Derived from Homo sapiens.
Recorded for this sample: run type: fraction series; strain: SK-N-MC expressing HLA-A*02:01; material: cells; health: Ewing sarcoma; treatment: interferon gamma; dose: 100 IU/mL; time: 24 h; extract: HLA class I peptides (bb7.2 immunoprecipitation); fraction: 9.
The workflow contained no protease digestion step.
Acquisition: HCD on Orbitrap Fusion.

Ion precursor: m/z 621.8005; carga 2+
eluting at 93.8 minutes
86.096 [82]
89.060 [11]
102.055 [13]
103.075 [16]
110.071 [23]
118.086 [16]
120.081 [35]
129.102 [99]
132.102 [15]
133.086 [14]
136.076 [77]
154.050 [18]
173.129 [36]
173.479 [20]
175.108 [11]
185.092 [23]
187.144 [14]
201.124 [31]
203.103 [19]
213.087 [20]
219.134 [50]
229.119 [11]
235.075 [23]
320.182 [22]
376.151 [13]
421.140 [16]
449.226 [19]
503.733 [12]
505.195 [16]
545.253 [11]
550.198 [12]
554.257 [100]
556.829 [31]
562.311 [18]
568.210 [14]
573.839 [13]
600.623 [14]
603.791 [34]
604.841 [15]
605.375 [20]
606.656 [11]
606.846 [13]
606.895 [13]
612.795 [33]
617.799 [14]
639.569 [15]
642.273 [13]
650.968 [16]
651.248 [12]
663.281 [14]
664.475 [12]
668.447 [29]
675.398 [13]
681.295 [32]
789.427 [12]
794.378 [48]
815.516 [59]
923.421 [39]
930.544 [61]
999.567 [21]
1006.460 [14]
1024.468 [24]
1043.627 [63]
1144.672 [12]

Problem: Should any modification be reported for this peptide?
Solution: Yes, the peptide has oxidation on M2.

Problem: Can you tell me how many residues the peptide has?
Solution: 11 residues in total.

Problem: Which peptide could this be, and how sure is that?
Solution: {"SM[Oxidation]ADFLLETTV": "99%"}

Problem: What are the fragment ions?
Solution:
118.09	y1
219.13	y2
320.18	y3
449.23	y4
562.31	y5
675.40	y6
235.08	b2
421.14	b4
568.21	b5
681.30	b6
794.38	b7
923.42	b8
1024.47	b9
201.12	y2-18
550.20	b5-18
663.28	b6-18
1006.46	b9-18
612.80	prec-18(2+)
86.10	imm. L/I
102.06	imm. E
120.08	imm. F

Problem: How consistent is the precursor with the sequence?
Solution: theoretical_mz=621.7998; error=+1.2 ppm.

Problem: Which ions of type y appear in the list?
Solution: y1, y2, y3, y4, y5 and y6.